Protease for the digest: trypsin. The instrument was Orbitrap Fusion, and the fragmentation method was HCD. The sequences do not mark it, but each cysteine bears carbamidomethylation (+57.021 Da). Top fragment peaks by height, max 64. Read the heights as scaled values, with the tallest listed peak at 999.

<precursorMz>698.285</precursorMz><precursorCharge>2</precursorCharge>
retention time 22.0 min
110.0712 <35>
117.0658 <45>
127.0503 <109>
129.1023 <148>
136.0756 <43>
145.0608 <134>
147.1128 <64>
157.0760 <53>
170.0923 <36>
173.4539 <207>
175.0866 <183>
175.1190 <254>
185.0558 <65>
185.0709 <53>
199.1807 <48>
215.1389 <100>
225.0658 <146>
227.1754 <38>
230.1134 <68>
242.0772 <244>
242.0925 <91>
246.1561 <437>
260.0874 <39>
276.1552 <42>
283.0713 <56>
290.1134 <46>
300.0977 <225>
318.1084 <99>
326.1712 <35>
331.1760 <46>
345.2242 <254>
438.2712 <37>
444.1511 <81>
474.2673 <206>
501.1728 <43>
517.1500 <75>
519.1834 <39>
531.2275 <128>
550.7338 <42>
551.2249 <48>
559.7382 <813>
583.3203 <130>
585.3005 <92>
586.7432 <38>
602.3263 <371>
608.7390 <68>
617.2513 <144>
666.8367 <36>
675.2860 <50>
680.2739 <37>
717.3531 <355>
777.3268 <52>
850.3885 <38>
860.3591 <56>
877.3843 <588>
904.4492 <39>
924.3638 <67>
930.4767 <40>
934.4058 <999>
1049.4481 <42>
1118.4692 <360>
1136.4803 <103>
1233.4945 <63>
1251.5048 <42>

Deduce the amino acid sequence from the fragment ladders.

Precursor: m/z 698.285; charge: 2+; neutral mass: 1394.555 Da.

Reading the y ions from the C-terminus, with water plus a proton (19.018) as the start:
y1 175.1190: +156.1012 = R
y2 246.1561: +71.0371 = A
y3 345.2242: +99.0681 = V
y4 474.2673: +129.0431 = E
y5 602.3263: +128.0590 = Q
y6 717.3531: +115.0268 = D
y7 877.3843: +160.0312 = C(+57.02)
y8 934.4058: +57.0215 = G
y? 1136.4803: +202.0745 = tentatively A + M, or D + S, order unknown
y? 1251.5048: +115.0245 = D
Final y -> MH+: 144.06 = tentatively G + S, order unknown

Reading from the N-terminal end, the b series starts at a proton (1.007):
b2 145.0608: +144.0535 = tentatively G + S, order unknown
b3 260.0874: +115.0266 = D
b5 519.1834: +259.0960 = tentatively C(+57.02) + V, or M + Q, order unknown

Partial sequence: {144.0535}D{202.0745}GCDQEVAR.

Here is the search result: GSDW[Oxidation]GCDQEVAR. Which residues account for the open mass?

144.0535: GS, 144.053 by calculation
202.0745: W[Oxidation], 202.074 by calculation
The peptide's calculated mass is 1394.552 Da.

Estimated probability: 90%
Labelled peaks: a2 at 117.07, b2-H2O at 127.05, b2 at 145.06, y1 at 175.12, b3-H2O at 242.08, y2 at 246.16, b3 at 260.09, internal DW[Oxidation]-CO at 290.11, internal DW[Oxidation] at 318.11, y3 at 345.22, b4-H2O at 444.15, y4 at 474.27, b5-H2O at 501.17, b5 at 519.18, y9-H2O 2+ at 559.74, y5-NH3 at 585.30, y5 at 602.33, y10-H2O 2+ at 617.25, y6 at 717.35, y7-NH3 at 860.36, y7 at 877.38, y8 at 934.41, y9-H2O at 1118.47, y9 at 1136.48, y10-H2O at 1233.49, y10 at 1251.50